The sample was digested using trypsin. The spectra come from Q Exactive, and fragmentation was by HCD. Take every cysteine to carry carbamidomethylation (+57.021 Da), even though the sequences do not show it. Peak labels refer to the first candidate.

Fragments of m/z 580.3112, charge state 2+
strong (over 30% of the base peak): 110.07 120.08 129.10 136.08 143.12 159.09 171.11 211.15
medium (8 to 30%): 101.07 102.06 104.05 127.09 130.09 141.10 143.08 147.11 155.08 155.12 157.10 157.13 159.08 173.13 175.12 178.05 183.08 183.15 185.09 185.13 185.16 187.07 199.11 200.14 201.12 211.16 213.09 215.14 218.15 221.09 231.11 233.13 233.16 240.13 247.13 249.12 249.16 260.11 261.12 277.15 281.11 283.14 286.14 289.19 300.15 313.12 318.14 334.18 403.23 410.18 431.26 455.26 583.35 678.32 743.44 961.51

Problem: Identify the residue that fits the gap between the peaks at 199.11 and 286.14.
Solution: The spacing of 87.03 matches serine (S), whose residue mass is 87.03.

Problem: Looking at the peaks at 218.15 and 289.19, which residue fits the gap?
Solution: The residue matching the gap of 71.04 is alanine (A), residue mass 71.04.

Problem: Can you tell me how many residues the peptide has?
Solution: 13 residues in total.

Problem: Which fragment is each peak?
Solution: 147.11: y1; 218.15: y2; 289.19: y3; 431.26: y5; 743.44: y9; 961.51: y11; 199.11: b2; 286.14: b3; 129.10: y1-H2O; 130.09: y1-NH3; 200.14: y2-H2O; 201.12: y2-NH3; 171.11: a2; 104.05: immonium M

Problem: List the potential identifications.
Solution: TPSMAAAVAAAAK
How sure: 0.99

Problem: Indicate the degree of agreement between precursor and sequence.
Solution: Error in ppm: +1.0 (calculated m/z 580.3106).

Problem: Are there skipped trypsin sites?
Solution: No.

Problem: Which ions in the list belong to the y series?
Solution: y1, y2, y3, y5, y9 and y11.

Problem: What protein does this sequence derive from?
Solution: HMG box domain-containing protein (BOX15_Mlig032939g1, A0A267G5C4), residues 395 to 407 (shared; other genes: 4).